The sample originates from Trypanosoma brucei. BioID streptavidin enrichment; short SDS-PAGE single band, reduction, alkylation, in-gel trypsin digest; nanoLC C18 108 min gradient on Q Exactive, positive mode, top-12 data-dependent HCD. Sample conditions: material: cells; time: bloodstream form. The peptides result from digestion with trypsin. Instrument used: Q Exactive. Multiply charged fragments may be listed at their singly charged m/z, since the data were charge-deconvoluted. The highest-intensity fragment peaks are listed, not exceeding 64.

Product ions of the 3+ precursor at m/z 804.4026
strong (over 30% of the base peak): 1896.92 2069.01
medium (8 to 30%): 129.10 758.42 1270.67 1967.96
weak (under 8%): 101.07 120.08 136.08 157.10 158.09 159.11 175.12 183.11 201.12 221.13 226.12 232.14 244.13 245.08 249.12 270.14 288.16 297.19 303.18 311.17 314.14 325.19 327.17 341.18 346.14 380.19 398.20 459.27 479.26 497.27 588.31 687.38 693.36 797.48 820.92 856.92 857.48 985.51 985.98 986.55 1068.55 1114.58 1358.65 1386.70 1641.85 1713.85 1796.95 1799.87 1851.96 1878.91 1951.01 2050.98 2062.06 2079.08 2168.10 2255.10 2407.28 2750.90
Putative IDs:
1. GVSVTAPSPTEDNFPDRQPQIR	98%
PTMs: none | Chemical formula: C103H163N31O36 | Calculated monoisotopic mass: 2410.1877 Da | Mass error: -0.7 ppm | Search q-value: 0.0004 | Protein: Uncharacterized protein (Tb11.02.1240, Q386D6) | Residues: 109-130 | Measured neutral mass: 2410.186 Da
Ion assignments: [(175.12, "y1"), (797.48, "y6"), (1270.67, "y10"), (693.36, "y11^2"), (856.92, "y14^2"), (1799.87, "y15"), (1896.92, "y16"), (1967.96, "y17"), (2069.01, "y18"), (2255.10, "y20"), (157.10, "b2"), (244.13, "b3"), (158.09, "y1-NH3"), (1878.91, "y16-H2O"), (2050.98, "y18-H2O"), (226.12, "b3-H2O"), (325.19, "b4-H2O"), (497.27, "b6-H2O"), (129.10, "a2"), (183.11, "internal-VT-H2O"), (201.12, "internal-VT"), (245.08, "internal-ED"), (270.14, "internal-TAP"), (288.16, "internal-SVT"), (101.07, "imm Q"), (120.08, "imm F")]